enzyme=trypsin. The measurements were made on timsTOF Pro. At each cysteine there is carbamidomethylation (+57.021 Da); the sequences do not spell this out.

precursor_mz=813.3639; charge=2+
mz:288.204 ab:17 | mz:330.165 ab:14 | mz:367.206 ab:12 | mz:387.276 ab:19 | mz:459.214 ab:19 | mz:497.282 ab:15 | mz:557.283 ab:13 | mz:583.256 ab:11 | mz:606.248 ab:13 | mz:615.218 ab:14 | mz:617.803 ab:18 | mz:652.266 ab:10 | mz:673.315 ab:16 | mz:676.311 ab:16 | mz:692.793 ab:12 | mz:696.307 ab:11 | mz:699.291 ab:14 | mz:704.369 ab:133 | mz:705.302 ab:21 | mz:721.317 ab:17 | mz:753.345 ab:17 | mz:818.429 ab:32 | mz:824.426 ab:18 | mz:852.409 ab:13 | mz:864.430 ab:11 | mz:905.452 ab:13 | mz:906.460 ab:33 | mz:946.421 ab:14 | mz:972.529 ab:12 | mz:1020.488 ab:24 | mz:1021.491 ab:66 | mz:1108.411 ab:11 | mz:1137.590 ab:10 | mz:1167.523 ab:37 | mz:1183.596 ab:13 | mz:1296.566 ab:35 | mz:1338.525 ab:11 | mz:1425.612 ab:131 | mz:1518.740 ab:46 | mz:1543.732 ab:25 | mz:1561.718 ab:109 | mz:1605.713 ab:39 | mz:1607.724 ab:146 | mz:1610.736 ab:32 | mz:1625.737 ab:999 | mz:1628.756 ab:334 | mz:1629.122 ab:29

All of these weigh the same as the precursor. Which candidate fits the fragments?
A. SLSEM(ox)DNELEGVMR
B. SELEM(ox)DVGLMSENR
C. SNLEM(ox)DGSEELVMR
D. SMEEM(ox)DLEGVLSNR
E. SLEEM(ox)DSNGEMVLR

Pick E, SLEEM(ox)DSNGEMVLR. Matching the b and y ions to the spectrum gives 2 for A, 7 for B, 1 for C, 0 for D and 14 for E.

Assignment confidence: 99%
Identified fragments: 1625.737 precursor; 704.369 y6; 1425.612 y12; 1167.523 y10; 1296.566 y11; 818.429 y7; 1020.488 y9; 387.276 y3; 459.214 b4; 288.204 y2; 330.165 b3; 606.248 b5; 905.452 y8; 1338.525 b12; 1108.411 b10